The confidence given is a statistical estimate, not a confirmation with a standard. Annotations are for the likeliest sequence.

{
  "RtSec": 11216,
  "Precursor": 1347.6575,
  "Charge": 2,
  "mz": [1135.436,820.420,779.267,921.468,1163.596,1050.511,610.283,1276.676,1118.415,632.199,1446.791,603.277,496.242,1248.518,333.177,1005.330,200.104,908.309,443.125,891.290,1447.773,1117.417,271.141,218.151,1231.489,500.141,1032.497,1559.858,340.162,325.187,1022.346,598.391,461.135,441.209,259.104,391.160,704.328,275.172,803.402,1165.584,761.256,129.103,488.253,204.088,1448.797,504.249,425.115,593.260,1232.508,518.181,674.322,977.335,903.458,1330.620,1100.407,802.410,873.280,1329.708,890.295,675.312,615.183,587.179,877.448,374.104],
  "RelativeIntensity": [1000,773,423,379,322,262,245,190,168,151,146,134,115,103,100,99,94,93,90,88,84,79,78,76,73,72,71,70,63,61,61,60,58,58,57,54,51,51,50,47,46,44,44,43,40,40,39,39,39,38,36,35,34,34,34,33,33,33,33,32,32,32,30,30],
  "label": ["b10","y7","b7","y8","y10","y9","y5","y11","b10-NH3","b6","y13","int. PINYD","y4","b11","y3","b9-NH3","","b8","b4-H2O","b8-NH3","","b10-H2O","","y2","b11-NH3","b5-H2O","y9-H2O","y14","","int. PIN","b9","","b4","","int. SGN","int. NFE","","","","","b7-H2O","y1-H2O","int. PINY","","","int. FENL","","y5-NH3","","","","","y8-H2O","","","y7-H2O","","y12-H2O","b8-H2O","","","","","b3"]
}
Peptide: C(pyrocam)ETSGNFENLLVALLETPINYDAK
Probability correct: 0.70
Neutral mass: 2693.300 Da

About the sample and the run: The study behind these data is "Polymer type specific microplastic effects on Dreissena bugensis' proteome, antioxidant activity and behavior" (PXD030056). The biological material was derived from Dreissena rostriformis bugensis. The sample: material: digestive gland. The peptides come from proteins digested with trypsin. For these measurements the instrument was Q Exactive HF-X.